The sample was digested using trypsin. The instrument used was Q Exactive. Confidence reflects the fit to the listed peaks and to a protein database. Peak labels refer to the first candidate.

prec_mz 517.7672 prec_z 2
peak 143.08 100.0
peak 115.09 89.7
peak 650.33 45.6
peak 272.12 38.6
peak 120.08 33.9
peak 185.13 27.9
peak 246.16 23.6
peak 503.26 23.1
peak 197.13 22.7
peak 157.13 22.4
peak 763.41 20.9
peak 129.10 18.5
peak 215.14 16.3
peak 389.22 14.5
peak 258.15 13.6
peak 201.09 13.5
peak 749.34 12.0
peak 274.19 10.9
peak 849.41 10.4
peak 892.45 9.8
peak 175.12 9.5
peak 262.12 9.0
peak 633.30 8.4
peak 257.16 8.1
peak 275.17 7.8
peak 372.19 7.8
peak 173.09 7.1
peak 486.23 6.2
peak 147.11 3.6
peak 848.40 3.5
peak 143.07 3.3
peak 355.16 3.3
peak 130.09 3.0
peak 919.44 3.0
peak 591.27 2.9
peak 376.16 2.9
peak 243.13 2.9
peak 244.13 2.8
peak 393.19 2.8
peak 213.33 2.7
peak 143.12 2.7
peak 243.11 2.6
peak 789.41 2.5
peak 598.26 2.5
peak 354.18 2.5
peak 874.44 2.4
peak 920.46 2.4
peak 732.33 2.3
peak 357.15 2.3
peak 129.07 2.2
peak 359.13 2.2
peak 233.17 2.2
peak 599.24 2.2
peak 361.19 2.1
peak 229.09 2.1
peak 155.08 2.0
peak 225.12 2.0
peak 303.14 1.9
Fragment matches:
147.11: y1 +K
275.17: y2 +Q
389.22: y3 +N
503.26: y4 +N
650.33: y5 +F
763.41: y6 +I
892.45: y7 +E
143.08: b2 +AA
272.12: b3 +E
129.10: y1-H2O
130.09: y1-NH3
257.16: y2-H2O
258.15: y2-NH3
372.19: y3-NH3
486.23: y4-NH3
633.30: y5-NH3
874.44: y7-H2O
115.09: a2
244.13: a3
173.09: int(AE-CO)
201.09: int(AE)
215.14: int(EI-CO)
225.12: int(EI-H2O)
229.09: int(NN)
243.11: int(NQ)
243.13: int(EI)
262.12: int(FN)
357.15: int(NNQ)
376.16: int(FNN)
120.08: imm(F)
Best match: AAEIFNNQK (high, 99%)
Mods: none
Chemical formula: C45H71N13O15
Precursor mass error: +0.6 ppm
Intensity explained: 73%
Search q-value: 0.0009
Measured neutral mass: 1033.520 Da
Order not fixed by the main ion series: none